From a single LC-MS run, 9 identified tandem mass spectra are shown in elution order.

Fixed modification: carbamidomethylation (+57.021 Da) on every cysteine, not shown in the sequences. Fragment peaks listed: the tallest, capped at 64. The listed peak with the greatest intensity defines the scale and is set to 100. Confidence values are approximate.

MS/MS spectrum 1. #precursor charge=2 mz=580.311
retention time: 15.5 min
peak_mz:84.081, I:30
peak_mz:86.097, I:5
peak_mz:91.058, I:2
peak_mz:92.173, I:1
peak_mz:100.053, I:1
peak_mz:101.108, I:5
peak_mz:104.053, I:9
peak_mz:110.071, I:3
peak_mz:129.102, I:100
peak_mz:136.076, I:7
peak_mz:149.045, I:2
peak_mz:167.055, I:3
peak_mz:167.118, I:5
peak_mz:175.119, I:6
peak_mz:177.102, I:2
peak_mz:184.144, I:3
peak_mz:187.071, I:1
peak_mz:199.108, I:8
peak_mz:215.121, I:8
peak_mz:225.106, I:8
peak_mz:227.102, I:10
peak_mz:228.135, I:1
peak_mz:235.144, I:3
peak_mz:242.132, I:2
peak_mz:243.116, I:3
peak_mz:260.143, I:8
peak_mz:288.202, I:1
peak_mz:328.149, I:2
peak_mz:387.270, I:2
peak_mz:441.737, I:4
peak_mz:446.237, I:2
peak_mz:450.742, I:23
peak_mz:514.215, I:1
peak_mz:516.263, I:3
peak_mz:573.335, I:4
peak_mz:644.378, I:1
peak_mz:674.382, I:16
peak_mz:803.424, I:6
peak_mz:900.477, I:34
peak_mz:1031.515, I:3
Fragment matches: y(8)+ at 900.477 | imm K-NH3 at 84.081 | y(8)++ at 450.742 | y(6)+ at 674.382 | PE internal at 227.102 | imm M at 104.053 | PE-CO internal at 199.108 | b(2)+ at 260.143 | y(1)+ at 175.119 | y(7)+ at 803.424 | imm L/I at 86.097 | a(1)+ at 101.108 | y(8)-H2O++ at 441.737 | y(5)+ at 573.335 | b(2)-NH3+ at 243.116 | y(9)++ at 516.263 | y(9)+ at 1031.515 | y(3)+ at 387.270 | b(2)-H2O+ at 242.132 | PET internal at 328.149 | PETGE internal at 514.215 | y(2)+ at 288.202 | GE internal at 187.071
Peptide candidates:
1. KMPETGEVIR (prob. 99%)

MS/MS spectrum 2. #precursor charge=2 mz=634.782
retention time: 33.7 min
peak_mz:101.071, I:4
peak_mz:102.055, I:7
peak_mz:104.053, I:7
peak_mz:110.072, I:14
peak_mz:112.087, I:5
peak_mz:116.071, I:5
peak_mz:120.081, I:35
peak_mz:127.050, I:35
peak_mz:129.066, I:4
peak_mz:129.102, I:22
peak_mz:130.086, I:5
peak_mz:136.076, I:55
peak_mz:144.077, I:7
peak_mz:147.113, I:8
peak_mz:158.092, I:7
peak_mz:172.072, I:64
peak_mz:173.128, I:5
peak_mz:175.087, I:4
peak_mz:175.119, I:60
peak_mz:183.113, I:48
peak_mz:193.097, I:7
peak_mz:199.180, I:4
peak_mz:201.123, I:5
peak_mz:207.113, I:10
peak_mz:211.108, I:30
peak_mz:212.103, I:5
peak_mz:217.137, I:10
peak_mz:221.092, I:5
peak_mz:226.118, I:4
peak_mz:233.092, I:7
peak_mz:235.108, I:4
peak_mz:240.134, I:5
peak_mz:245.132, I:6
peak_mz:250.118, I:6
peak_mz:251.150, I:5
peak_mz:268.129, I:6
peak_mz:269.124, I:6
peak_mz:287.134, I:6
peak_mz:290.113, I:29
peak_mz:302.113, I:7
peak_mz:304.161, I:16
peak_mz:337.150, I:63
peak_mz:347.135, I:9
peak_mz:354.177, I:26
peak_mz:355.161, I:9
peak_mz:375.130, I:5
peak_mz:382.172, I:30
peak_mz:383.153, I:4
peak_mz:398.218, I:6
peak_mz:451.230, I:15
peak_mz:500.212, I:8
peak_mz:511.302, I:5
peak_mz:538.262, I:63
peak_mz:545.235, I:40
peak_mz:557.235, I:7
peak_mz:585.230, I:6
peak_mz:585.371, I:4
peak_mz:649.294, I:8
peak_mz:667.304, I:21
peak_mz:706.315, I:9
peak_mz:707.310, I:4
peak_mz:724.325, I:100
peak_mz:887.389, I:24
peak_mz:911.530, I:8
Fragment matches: y(6)+ at 724.325 | GN internal at 172.072 | y(4)+ at 538.262 | y(1)+ at 175.119 | imm Y at 136.076 | a(2)+ at 183.113 | b(5)+ at 545.235 | imm F at 120.081 | b(4)+ at 382.172 | b(2)+ at 211.108 | a(4)+ at 354.177 | y(7)+ at 887.389 | y(5)+ at 667.304 | y(2)+ at 304.161 | y(3)+ at 451.230 | SF-CO internal at 207.113 | y(6)-H2O+ at 706.315 | y(5)-H2O+ at 649.294 | imm E at 102.055 | GN-CO internal at 144.077 | y(1)-NH3+ at 158.092 | b(2)-H2O+ at 193.097 | b(3)-H2O+ at 250.118 | b(3)+ at 268.129 | y(2)-NH3+ at 287.134 | b(6)-NH3+ at 585.230 | imm R-NH3 at 112.087 | YG internal at 221.092 | a(3)+ at 240.134 | imm Q at 101.071 | SF internal at 235.108
Peptide candidates:
1. [-17.0265]-QVGNYGESFER (prob. 99%)

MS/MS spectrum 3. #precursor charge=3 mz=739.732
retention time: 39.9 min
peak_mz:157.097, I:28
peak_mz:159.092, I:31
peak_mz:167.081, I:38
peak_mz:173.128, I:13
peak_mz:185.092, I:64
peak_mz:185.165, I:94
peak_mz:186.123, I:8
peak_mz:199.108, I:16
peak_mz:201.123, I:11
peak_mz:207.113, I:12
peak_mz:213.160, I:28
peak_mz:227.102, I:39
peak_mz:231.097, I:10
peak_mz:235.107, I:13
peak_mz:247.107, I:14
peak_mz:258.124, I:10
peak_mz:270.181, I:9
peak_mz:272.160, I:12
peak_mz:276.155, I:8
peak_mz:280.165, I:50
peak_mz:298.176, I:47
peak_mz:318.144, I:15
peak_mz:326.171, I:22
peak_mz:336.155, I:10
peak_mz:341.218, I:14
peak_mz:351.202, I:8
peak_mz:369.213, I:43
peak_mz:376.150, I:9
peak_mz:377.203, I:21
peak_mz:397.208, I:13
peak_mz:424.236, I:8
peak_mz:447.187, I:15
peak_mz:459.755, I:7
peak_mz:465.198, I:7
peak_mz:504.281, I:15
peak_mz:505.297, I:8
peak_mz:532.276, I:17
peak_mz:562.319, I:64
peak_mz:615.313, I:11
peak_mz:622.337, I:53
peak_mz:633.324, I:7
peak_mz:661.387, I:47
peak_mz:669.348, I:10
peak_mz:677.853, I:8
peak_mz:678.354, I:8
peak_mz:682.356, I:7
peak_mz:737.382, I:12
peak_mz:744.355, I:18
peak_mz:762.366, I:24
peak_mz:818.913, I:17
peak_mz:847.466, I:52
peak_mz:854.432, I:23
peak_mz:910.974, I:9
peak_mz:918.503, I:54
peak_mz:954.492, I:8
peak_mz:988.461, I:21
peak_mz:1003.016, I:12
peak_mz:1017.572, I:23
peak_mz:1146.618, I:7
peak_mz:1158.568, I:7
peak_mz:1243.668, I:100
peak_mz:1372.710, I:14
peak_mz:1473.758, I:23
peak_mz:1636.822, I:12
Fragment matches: y(11)+ at 1243.668 | a(2)+ at 185.165 | y(5)+ at 562.319 | PS internal at 185.092 | y(8)+ at 918.503 | y(11)++ at 622.337 | y(7)+ at 847.466 | IPS-H2O internal at 280.165 | y(6)+ at 661.387 | IPS internal at 298.176 | PSIA internal at 369.213 | EP internal at 227.102 | PS-H2O internal at 167.081 | imm W at 159.092 | VG internal at 157.097 | b(2)+ at 213.160 | y(9)+ at 1017.572 | y(13)+ at 1473.758 | y(15)++ at 854.432 | PEV internal at 326.171 | y(3)+ at 377.203 | PSIAY internal at 532.276 | y(14)++ at 818.913 | EP-CO internal at 199.108 | AYT-H2O internal at 318.144 | y(12)+ at 1372.710 | AY internal at 235.107 | PEVA internal at 397.208 | SI-CO internal at 173.128 | y(14)+ at 1636.822 | y(13)++ at 737.382 | y(18)++ at 1003.016 | AY-CO internal at 207.113 | SIA internal at 272.160 | SI internal at 201.123 | TE internal at 231.097 | AYT internal at 336.155 | AW internal at 258.124 | y(16)++ at 910.974 | y(4)+ at 505.297 | y(17)++ at 954.492 | GK internal at 186.123 | y(7)++ at 424.236 | y(12)-H2O++ iso1 at 678.354 | y(12)-H2O++ at 677.853 | y(2)+ at 276.155 | AYTE internal at 465.198 | y(10)+ at 1146.618 | PSIAYT internal at 633.324 | y(8)++ at 459.755 | PEVAWV internal at 682.356
Peptide candidates:
1. VIPSIAYTEPEVAWVGKTEK (prob. 99%)

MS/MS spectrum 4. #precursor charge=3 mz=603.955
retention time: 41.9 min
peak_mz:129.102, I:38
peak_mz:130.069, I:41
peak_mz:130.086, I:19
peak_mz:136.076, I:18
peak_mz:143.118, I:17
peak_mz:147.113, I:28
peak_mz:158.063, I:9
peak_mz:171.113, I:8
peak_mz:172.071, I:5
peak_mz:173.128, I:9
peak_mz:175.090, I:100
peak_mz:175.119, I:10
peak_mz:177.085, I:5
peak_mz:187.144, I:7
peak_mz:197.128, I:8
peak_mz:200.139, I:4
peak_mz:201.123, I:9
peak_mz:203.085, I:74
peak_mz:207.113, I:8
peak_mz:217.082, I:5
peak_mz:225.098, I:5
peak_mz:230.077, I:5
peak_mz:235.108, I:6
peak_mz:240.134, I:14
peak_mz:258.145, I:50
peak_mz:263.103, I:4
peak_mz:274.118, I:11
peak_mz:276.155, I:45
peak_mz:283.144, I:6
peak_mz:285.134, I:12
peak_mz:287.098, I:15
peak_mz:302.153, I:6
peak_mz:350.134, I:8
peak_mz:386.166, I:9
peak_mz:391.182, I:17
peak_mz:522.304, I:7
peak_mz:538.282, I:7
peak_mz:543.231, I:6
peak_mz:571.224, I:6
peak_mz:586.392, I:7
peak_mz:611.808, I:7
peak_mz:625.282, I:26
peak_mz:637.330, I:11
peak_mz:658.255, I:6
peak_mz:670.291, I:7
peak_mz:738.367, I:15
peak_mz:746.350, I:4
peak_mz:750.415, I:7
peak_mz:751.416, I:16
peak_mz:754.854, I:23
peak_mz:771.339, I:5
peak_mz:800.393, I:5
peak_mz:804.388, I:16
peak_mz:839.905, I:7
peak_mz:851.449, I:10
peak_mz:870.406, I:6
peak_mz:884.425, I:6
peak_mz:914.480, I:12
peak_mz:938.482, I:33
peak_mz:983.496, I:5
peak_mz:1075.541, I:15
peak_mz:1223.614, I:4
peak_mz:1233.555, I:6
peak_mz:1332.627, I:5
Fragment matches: a(2)+ at 175.090 | b(2)+ at 203.085 | y(2)-H2O+ at 258.145 | y(2)+ at 276.155 | y(2)-NH3++ at 130.069 | y(1)-H2O+ at 129.102 | y(8)+ at 938.482 | y(1)+ at 147.113 | y(5)+ at 625.282 | y(13)++ at 754.854 | y(1)-NH3+ at 130.086 | AV-CO internal at 143.118 | y(3)+ at 391.182 | y(14)++ at 804.388 | y(9)+ at 1075.541 | GND internal at 287.098 | y(6)+ at 738.367 | FH internal at 285.134 | y(7)+ at 851.449 | VGND internal at 386.166 | SL internal at 201.123 | SL-CO internal at 173.128 | AV internal at 171.113 | SFD internal at 350.134 | SF-CO internal at 207.113 | y(10)++ at 611.808 | y(15)++ at 839.905 | b(3)+ at 302.153 | SF internal at 235.108 | ND internal at 230.077 | HS internal at 225.098 | GN internal at 172.071 | DF internal at 263.103
Peptide candidates:
1. MAVGNDFHSLLSFDEK (prob. 99%)

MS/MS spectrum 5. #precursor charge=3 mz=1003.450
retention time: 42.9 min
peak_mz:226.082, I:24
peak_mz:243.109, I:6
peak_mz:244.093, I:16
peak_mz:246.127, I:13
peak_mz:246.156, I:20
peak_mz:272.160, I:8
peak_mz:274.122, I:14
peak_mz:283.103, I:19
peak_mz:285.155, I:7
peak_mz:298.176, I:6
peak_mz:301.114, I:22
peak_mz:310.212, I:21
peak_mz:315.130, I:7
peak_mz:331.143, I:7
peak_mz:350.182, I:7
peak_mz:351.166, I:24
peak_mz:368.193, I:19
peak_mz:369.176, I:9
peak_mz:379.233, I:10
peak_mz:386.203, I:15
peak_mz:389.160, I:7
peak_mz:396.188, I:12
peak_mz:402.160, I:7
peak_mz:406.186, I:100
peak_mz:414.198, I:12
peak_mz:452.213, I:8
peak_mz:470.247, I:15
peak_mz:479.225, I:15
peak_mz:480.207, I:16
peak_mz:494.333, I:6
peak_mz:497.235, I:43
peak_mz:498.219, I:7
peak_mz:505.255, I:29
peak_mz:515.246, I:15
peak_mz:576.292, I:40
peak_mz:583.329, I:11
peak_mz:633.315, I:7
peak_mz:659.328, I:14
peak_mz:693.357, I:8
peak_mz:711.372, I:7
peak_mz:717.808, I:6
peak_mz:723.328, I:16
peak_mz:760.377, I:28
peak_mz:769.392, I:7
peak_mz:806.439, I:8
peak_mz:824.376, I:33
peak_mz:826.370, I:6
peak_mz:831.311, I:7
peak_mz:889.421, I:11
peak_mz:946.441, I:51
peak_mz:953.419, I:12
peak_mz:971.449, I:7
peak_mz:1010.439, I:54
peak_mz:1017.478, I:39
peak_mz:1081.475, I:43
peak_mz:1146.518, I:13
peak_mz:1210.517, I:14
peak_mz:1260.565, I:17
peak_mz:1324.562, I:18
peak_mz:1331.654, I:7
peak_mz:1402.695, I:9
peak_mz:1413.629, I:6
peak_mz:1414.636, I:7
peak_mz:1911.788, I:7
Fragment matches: y(3)+ at 406.186 | y(9)+ at 1010.439 | y(9)-CH4SO+ at 946.441 | y(10)+ at 1081.475 | b(5)-H2O+ at 497.235 | y(5)+ at 576.292 | y(10)-CH4SO+ at 1017.478 | y(7)+ at 824.376 | y(4)+ at 505.255 | y(7)-CH4SO+ at 760.377 | b(2)-H2O+ at 226.082 | b(3)+ at 301.114 | PVL internal at 310.212 | y(2)+ at 246.156 | b(3)-H2O+ at 283.103 | y(12)+ at 1324.562 | y(12)-CH4SO+ at 1260.565 | y(6)+ at 723.328 | b(2)+ at 244.093 | b(5)+ at 515.246 | PVLC internal at 470.247 | a(4)+ at 386.203 | y(6)-CH4SO+ at 659.328 | y(11)+ at 1210.517 | LC internal at 274.122 | LC-CO internal at 246.127 | y(11)-CH4SO+ at 1146.518 | b(4)-H2O+ at 396.188 | y(8)+ at 953.419 | b(4)+ at 414.198 | PVLCI internal at 583.329 | y(8)-CH4SO+ at 889.421 | b(8)-H2O+ at 806.439 | b(7)-H2O+ at 693.357 | GLT internal at 272.160 | y(3)-NH3+ at 389.160 | NGL internal at 285.155 | b(7)+ at 711.372 | CIG internal at 331.143 | b(5)-NH3+ at 498.219 | y(18)+ at 1911.788 | DAQ internal at 315.130 | SDAQ internal at 402.160 | QN internal at 243.109 | TPV internal at 298.176 | y(13)-H2O++ at 717.808
Peptide candidates:
1. ENGLTPVLCIGESDAQNEAGETM[+15.9949]AVCAR (prob. 99%)

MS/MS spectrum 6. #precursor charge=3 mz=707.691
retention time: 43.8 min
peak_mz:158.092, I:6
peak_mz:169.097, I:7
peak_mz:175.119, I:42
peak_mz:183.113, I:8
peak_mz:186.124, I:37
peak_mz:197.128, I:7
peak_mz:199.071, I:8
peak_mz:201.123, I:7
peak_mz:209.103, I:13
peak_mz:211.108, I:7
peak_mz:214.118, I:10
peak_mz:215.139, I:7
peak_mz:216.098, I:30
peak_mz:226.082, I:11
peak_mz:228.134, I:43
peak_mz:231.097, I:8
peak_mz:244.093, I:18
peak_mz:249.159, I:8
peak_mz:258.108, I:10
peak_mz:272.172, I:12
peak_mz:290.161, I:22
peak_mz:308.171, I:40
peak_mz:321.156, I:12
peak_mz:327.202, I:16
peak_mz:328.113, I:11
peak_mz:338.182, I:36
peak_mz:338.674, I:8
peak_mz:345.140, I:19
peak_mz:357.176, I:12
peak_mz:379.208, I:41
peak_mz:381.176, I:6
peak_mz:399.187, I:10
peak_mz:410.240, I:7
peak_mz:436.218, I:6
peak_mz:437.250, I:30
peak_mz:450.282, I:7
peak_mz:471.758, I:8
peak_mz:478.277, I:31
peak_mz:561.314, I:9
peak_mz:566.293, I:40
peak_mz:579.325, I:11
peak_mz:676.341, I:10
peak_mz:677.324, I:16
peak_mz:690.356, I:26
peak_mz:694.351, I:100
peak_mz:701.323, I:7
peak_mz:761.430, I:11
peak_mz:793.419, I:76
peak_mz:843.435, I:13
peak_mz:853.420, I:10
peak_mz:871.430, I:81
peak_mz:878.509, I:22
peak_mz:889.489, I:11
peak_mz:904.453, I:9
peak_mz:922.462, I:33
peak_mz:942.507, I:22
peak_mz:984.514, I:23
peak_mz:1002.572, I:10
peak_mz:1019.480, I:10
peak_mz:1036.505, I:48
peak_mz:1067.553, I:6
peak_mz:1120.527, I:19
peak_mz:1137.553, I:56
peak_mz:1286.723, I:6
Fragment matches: y(5)+ at 694.351 | b(8)+ at 871.430 | y(6)+ at 793.419 | y(9)+ at 1137.553 | y(8)+ at 1036.505 | VQ internal at 228.134 | y(1)+ at 175.119 | b(4)+ at 379.208 | b(3)+ at 308.171 | y(4)+ at 566.293 | y(2)+ at 338.182 | y(7)+ at 922.462 | b(5)+ at 478.277 | TN internal at 216.098 | y(3)+ at 437.250 | b(7)-H2O+ at 690.356 | b(9)+ at 984.514 | y(9)-NH3+ at 1120.527 | TNE internal at 345.140 | NE internal at 244.093 | y(5)-NH3+ at 677.324 | HA internal at 209.103 | a(8)+ at 843.435 | y(2)-NH3+ at 321.156 | EVQ internal at 357.176 | b(6)+ at 579.325 | NE-H2O internal at 226.082 | y(8)-NH3+ at 1019.480 | QE internal at 258.108 | b(8)-H2O+ at 853.420 | y(5)-H2O+ at 676.341 | b(6)-H2O+ at 561.314 | y(7)-H2O+ at 904.453 | y(5)-H2O++ at 338.674 | VT-H2O internal at 183.113 | TE internal at 231.097 | IT internal at 215.139 | VT internal at 201.123 | a(5)+ at 450.282 | IT-H2O internal at 197.128 | b(8)++ at 436.218 | y(1)-NH3+ at 158.092 | b(10)-H2O+ at 1067.553
Peptide candidates:
1. GIHAVTEYITNEVQEVYR (prob. 99%)

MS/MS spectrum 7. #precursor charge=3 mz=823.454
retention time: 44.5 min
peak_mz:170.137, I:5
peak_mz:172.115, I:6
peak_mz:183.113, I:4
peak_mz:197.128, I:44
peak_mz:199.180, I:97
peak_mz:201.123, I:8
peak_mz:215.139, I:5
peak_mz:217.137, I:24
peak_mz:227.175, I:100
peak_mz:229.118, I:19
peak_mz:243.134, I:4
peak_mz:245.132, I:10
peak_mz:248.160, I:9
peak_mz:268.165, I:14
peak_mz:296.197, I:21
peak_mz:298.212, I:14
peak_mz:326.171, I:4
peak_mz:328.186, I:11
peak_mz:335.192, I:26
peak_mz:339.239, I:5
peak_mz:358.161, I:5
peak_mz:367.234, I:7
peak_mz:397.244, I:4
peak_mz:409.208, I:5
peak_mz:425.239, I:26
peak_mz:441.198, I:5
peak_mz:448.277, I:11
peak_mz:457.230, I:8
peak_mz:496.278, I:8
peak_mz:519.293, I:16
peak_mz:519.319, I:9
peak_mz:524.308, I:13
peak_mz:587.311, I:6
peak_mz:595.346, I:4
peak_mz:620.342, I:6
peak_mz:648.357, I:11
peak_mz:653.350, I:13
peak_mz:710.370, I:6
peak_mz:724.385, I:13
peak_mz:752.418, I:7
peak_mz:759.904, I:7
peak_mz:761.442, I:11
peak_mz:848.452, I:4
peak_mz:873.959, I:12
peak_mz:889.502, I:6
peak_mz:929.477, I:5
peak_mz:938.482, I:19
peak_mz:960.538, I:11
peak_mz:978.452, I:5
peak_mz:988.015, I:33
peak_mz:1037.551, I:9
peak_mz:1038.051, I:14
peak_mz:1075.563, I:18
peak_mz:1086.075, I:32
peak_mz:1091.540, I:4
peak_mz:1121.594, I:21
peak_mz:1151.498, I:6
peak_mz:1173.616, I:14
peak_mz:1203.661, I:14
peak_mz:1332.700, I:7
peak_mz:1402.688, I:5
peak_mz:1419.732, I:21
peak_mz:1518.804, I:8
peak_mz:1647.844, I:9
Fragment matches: b(2)+ at 227.175 | a(2)+ at 199.180 | PV internal at 197.128 | y(18)++ at 988.015 | y(20)++ at 1086.075 | y(3)+ at 335.192 | PVVE internal at 425.239 | y(13)+ at 1419.732 | PVV internal at 296.197 | y(21)++ at 1121.594 | VE internal at 229.118 | y(17)++ at 938.482 | y(10)+ at 1075.563 | y(19)++ iso1 at 1038.051 | APV internal at 268.165 | b(3)+ at 298.212 | y(11)+ at 1203.661 | y(20)+++ at 724.385 | PVVEV internal at 524.308 | PVVEVE internal at 653.350 | y(16)++ at 873.959 | y(6)+ at 648.357 | y(7)+ at 761.442 | VVE internal at 328.186 | y(9)+ at 960.538 | y(4)+ at 448.277 | y(5)+ at 519.319 | y(19)++ at 1037.551 | y(15)+ at 1647.844 | y(2)+ at 248.160 | y(14)+ at 1518.804 | LS internal at 201.123 | VEVE internal at 457.230 | y(14)++ at 759.904 | y(12)+ at 1332.700 | APVV internal at 367.234 | y(13)++ at 710.370 | y(8)+ at 889.502 | EVE internal at 358.161 | y(17)-H2O++ at 929.477 | IE-CO internal at 215.139 | LS-H2O internal at 183.113 | IE internal at 243.134
Peptide candidates:
1. LLAPVVEVEVSEKDAQIEALSTK (prob. 99%)
Likely co-fragmented peptide: MINDPDLDITPFQK, 2+, precursor 823.91. Ions: b(2)+ at 245.132 | y(4)+ at 519.293 | y(5)+ at 620.342 | y(7)+ at 848.452 | y(10)+ at 1173.616 | y(12)+ at 1402.688

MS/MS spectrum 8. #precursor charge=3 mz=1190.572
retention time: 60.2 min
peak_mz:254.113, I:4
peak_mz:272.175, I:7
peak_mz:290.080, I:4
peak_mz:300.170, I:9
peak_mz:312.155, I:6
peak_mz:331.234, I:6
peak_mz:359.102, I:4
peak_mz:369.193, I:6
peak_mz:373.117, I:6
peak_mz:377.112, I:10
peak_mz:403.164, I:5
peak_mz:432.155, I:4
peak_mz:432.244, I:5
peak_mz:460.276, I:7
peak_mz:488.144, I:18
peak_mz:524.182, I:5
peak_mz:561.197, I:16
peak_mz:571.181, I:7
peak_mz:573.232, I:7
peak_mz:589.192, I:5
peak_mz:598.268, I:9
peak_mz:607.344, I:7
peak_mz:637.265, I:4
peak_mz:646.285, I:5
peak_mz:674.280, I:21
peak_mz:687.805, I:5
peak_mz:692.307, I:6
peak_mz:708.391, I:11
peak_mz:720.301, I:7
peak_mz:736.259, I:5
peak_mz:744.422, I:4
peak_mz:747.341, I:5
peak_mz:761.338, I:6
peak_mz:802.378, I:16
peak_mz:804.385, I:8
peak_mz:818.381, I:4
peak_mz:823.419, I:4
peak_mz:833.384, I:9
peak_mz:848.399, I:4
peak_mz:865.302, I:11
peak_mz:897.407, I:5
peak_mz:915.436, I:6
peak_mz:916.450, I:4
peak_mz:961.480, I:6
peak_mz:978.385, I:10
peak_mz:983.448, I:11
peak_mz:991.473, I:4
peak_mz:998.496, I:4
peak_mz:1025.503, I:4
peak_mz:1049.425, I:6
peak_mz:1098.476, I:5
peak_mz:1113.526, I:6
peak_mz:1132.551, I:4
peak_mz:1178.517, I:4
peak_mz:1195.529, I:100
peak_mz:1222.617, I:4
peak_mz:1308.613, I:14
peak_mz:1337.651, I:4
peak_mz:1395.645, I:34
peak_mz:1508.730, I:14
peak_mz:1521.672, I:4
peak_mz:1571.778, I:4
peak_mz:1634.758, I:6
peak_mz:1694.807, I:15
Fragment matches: y(10)+ at 1195.529 | y(12)+ at 1395.645 | PSSCEL internal at 674.280 | PDCD internal at 488.144 | PSSCE internal at 561.197 | y(14)+ at 1694.807 | y(13)+ at 1508.730 | y(11)+ at 1308.613 | y(6)+ at 708.391 | y(8)+ at 983.448 | SCE internal at 377.112 | y(10)++ at 598.268 | IW internal at 300.170 | IW-CO internal at 272.175 | y(4)+ at 460.276 | PVDGGM[+15.9949] internal at 573.232 | y(5)+ at 607.344 | PDC internal at 373.117 | PVD internal at 312.155 | y(3)+ at 331.234 | y(9)+ at 1098.476 | PDCDT internal at 589.192 | CDTF internal at 524.182 | b(8)-H2O+ at 897.407 | PDCDTF internal at 736.259 | CEL internal at 403.164 | b(9)-H2O+ at 1025.503 | CE internal at 290.080 | b(12)-NH3+ at 1337.651 | SCE-H2O internal at 359.102 | y(7)+ at 823.419 | PSSC internal at 432.155 | b(11)-NH3+ at 1222.617
Peptide candidates:
1. QLPSSCELKPVDGGM[+15.9949]FIWLSLPDCDTFELAK (prob. 90%)

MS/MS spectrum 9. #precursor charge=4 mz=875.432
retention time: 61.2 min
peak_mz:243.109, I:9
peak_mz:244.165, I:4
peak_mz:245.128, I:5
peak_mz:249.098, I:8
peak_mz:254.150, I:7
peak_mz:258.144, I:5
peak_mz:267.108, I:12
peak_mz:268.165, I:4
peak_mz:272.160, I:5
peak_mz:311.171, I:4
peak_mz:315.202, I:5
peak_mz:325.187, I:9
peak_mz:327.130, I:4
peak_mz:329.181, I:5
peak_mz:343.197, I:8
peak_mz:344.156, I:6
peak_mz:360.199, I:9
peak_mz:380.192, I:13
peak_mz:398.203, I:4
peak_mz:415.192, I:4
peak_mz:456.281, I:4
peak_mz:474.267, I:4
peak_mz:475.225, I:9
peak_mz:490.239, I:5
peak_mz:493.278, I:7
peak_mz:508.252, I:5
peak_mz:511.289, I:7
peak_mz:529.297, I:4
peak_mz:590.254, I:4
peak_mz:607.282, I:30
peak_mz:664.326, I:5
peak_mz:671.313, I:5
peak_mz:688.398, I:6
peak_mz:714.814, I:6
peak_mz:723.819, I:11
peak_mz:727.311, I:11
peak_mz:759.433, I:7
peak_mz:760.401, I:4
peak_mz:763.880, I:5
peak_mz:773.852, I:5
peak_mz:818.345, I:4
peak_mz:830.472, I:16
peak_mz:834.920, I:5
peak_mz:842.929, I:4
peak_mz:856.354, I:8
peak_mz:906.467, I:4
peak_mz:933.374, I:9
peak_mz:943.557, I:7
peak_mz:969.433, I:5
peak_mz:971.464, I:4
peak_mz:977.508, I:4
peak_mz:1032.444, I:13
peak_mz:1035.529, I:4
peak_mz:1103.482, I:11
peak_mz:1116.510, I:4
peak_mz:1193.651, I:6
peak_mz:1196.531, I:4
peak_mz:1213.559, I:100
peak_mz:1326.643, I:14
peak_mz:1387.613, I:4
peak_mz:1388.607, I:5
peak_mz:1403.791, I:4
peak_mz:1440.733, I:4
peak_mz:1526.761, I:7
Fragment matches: y(10)+ at 1213.559 | y(10)++ at 607.282 | y(11)+ at 1326.643 | b(3)+ at 380.192 | b(8)+ at 1032.444 | b(2)+ at 267.108 | b(9)+ at 1103.482 | b(12)++ at 723.819 | y(6)+ at 727.311 | y(3)+ at 360.199 | y(6)+++ at 243.109 | y(4)+ at 475.225 | b(7)+ at 933.374 | AASL internal at 343.197 | b(2)-H2O+ at 249.098 | y(7)+ at 856.354 | y(13)+ at 1526.761 | VAT-H2O internal at 254.150 | b(12)-H2O++ at 714.814 | TNQ internal at 344.156 | y(8)+ at 969.433 | b(5)+ at 671.313 | b(4)-H2O+ at 490.239 | y(15)++ at 834.920 | b(4)+ at 508.252 | y(13)++ at 763.880 | VAT internal at 272.160 | SVAA internal at 329.181 | PF internal at 245.128 | SVA internal at 258.144 | ATNQ internal at 415.192 | y(10)-NH3+ at 1196.531 | y(18)++ at 977.508 | b(6)+ at 818.345 | y(9)+ at 1116.510 | y(5)+ at 590.254
Peptide candidates:
1. EHIQYM[+15.9949]DVATNQVVSVAASLIPFLEHDDANR (prob. 99%)

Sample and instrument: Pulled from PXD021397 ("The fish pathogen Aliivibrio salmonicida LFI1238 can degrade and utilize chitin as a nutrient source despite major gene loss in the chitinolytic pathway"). The sample analysed here came from Aliivibrio salmonicida LFI1238. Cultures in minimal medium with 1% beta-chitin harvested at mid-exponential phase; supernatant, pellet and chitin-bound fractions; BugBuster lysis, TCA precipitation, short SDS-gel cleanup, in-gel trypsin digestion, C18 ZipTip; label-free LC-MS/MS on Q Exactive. The sample: strain: LFI1238; medium: minimal medium with 1% beta-chitin as sole carbon source; time: mid-exponential phase. Digestion was done with trypsin. Spectra were acquired by HCD fragmentation; the instrument was Q Exactive.